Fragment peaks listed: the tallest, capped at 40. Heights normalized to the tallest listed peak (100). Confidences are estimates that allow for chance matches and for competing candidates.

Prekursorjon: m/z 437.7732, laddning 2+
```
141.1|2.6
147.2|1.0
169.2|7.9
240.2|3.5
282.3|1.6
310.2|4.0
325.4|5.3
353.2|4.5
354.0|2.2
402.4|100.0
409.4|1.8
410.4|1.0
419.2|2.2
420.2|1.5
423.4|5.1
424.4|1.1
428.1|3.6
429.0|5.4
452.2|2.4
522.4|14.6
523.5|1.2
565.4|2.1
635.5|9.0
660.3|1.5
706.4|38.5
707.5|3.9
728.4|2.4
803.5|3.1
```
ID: APAIVLYK
Confidence in the match: 99%
Elemental formula: C43H71N9O10 | Precursor mass error: -0.6 ppm | Intensity explained: 91% | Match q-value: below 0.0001 | Stretches of unproven order: none
Fragment matches:
  402.4 y7++
  706.4 y6
  522.4 y4
  635.5 y5
  169.2 b2
  429.0 prec-H2O++
  423.4 y3
  353.2 b4
  310.2 y2
  707.5 y6 iso1
  240.2 b3
  803.5 y7
  141.1 a2
  452.2 b5
  728.4 b7
  565.4 b6
  523.5 y4 iso1
  424.4 y3 iso1
  147.2 y1

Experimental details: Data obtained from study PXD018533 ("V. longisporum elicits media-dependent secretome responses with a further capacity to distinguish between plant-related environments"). Sample source (organism): Verticillium longisporum. The study compares the secreted proteins (exoproteome) of the vascular plant pathogen Verticillium longisporum grown in different media, including non-plant media, pectin-rich simulated xylem medium and xylem sap extracted from Brassica napus. Pre-grown mycelium was shifted into each medium for four days, and supernatant proteins were analysed by gel-based label-free LC-MS/MS. Protein digestion was performed with trypsin. Fragmentation was carried out by CID, with LTQ Orbitrap Velos as the instrument. Low-resolution MS/MS; allow 0.5 m/z on fragment masses.